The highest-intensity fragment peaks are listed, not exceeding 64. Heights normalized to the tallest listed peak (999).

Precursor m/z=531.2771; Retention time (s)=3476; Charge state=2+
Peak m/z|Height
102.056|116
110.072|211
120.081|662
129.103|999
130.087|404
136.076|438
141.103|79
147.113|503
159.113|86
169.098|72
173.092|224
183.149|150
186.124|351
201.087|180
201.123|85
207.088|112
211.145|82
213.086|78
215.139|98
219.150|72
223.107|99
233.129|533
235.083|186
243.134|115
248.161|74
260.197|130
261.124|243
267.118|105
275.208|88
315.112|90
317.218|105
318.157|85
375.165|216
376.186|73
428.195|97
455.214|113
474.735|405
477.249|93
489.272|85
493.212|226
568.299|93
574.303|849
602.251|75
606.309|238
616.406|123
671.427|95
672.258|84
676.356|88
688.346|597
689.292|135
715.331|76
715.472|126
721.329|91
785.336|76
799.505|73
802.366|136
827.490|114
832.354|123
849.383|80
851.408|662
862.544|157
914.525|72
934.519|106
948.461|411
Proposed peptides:
#1 IPYNPC[Carbamidomethyl]GLK (confidence 99%)
Modifications: carbamidomethylation on C6
Molecular formula: C48H76N12O13S
Explained intensity: 49%
Bonds covered: 8 of 8
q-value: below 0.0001
Taxon: Helicobacter cinaedi
Neutral mass: 1060.540 Da
Order taken from the database: none
Explained peaks:
- 129.10: y1-H2O
- 574.30: y5
- 851.41: y7
- 688.35: y6
- 147.11: y1
- 136.08: Imm-Y
- 948.46: y8
- 474.74: y8^2+
- 130.09: y1-NH3
- 375.17: internal-PYN
- 183.15: a2
- 260.20: y2
- 317.22: y3
- 428.20: internal-PC[Carbamidomethyl]GL
- 477.25: y4
- 315.11: internal-PC[Carbamidomethyl]G
- 211.15: b2
- 785.34: b7-NH3

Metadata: The sample was sourced from Helicobacter cinaedi CCUG 18818 = ATCC BAA-847. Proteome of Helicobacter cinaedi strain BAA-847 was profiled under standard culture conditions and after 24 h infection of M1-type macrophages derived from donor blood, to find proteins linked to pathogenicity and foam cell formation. The sample: strain: ATCC BAA-847. Proteins were subjected to digestion with trypsin. These spectra were measured on Q Exactive HF.